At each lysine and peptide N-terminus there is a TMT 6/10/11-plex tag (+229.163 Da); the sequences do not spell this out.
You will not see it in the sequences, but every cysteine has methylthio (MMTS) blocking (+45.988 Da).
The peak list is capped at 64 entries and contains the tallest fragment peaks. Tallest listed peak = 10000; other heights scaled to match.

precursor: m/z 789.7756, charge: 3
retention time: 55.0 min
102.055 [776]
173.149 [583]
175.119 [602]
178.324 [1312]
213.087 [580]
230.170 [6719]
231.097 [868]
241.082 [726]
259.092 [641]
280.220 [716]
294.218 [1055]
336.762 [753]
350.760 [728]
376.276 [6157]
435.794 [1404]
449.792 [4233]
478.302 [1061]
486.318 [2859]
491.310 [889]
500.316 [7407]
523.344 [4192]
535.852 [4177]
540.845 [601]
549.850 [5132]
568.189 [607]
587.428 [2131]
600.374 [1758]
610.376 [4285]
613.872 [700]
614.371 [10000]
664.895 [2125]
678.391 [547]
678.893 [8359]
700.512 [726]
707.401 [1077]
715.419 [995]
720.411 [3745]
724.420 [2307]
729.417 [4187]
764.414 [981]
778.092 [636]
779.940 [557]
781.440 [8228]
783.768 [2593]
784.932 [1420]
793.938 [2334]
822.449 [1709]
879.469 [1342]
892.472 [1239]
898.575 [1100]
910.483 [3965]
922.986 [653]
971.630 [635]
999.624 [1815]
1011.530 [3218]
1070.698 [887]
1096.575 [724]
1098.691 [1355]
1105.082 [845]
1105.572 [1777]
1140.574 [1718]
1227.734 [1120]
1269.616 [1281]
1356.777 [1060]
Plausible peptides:
1. KLS(-h2o)ETVEETEGNSFK [75%]
2. KLSE(-h2o)TVEETEGNSFK [10%]
Protein's organism: Mus musculus
Precursor neutral mass: 2366.305 Da
Ions assigned (best match): immonium E = 102.055 | int. ET-H2O = 213.087 | intact tag = 230.170 | int. ET = 231.097 | int. EE-H2O = 241.082 | int. EE = 259.092 | b(1)²⁺ = 294.218 | b(2)²⁺ = 350.760 | y(1) = 376.276 | b(4)²⁺ = 449.792 | b(5)-H2O²⁺ = 491.310 | b(5)²⁺ = 500.316 | y(2) = 523.344 | b(6)-H2O²⁺ = 540.845 | b(6)²⁺ = 549.850 | b(1) = 587.428 | y(3) = 610.376 | b(7)²⁺ = 614.371 | b(8)²⁺ = 678.893 | b(2) = 700.512 | b(9)-H2O²⁺ = 720.411 | y(4) = 724.420 | b(9)²⁺ = 729.417 | y(5)-NH3 = 764.414 | y(5) = 781.440 | p-H2O³⁺ = 783.768 | b(10)-H2O²⁺ = 784.932 | b(10)²⁺ = 793.938 | b(11)²⁺ = 822.449 | b(12)²⁺ = 879.469 | y(6)-H2O = 892.472 | b(4) = 898.575 | y(6) = 910.483 | b(13)²⁺ = 922.986 | a(5) = 971.630 | b(5) = 999.624 | y(7) = 1011.530 | a(6) = 1070.698 | b(6) = 1098.691 | y(8) = 1140.574 | b(7) = 1227.734 | y(9) = 1269.616 | b(8) = 1356.777

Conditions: The sample under study is from Mus musculus. The sample: strain: C57BL/6J; material: quadriceps muscle; extract: TiO2 phosphopeptide enrichment (acetyl-lysine flow-through); sex: male; mixed groups: young, aged, aged + Corylin, pooled reference. The digest was prepared with trypsin. Run on Orbitrap Fusion Lumos.